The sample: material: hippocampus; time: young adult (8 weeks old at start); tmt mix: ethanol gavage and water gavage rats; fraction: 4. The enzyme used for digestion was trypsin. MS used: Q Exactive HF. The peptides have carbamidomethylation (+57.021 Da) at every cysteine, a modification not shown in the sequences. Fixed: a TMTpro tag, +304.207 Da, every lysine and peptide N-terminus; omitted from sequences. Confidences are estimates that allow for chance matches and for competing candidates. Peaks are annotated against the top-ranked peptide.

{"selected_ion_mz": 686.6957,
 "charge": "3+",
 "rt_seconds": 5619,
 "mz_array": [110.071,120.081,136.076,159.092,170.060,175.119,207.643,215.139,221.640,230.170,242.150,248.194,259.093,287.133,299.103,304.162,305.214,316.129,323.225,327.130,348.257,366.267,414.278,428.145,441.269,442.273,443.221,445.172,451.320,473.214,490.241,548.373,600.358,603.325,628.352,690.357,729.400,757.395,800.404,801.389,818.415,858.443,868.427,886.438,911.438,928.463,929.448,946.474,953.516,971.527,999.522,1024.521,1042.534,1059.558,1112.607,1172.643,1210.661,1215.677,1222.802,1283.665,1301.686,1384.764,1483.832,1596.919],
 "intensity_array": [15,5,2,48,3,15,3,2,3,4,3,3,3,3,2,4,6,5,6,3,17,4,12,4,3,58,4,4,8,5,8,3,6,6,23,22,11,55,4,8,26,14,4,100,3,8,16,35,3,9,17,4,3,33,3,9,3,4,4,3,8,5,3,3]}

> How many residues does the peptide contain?
Residue count: 13.

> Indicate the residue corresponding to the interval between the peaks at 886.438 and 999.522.
Delta = 113.084; match: leucine or isoleucine (L/I) (residue mass 113.084).

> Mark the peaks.
175.119  y1 +R
304.162  y2 +E
490.241  y3 +W
603.325  y4 +L
690.357  y5 +S
818.415  y6 +Q
946.474  y7 +Q
1059.558  y8 +L
1172.643  y9 +I
1301.686  y10 +E
442.273  b1 +H
221.640  b1²⁺
628.352  b2 +W
757.395  b3 +E
886.438  b4 +E
999.522  b5 +I
1112.607  b6 +L
287.133  y2-NH3
473.214  y3-NH3
800.404  y6-H2O
801.389  y6-NH3
928.463  y7-H2O
929.448  y7-NH3
1042.534  y8-NH3
1283.665  y10-H2O
868.427  b4-H2O
414.278  a1
600.358  a2
729.400  a3
858.443  a4
971.527  a5
242.150  int LQ
259.093  int EE
316.129  int WE
445.172  int WEE
110.071  imm. H
159.092  imm. W
305.214  intact tag

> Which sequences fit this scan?
1. HWEEILQQSLWER (99%)

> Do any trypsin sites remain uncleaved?
No missed sites.

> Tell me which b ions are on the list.
b1, b2, b3, b4, b5 and b6.

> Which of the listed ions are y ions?
y1, y2, y3, y4, y5, y6, y7, y8, y9 and y10.

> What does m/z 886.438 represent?
The annotation at m/z 886.438 is b4, which stands for the first 4 residues (HWEE), charge 1+.